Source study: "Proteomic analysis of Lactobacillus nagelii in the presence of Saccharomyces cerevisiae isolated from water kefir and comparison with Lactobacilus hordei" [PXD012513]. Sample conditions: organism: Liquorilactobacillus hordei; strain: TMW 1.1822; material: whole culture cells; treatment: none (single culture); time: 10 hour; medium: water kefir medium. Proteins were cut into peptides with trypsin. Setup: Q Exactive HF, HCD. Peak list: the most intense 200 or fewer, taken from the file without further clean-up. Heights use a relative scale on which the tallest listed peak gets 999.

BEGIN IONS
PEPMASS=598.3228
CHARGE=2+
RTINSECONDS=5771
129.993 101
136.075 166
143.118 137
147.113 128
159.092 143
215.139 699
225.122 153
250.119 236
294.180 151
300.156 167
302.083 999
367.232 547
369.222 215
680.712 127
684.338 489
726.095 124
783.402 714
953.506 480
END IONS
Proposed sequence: ELGIVFQDFK (confidence 99%)
PTMs: none
Monoisotopic mass: 1194.6285 Da
Error: +2.1 ppm
Cleavages seen: 6 of 9
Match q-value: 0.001
Labelled peaks: 147.11 = y1 | 294.18 = y2 | 684.34 = y5 | 783.40 = y6 | 953.51 = y8 | 300.16 = b3 | 225.12 = b2-H2O | 215.14 = a2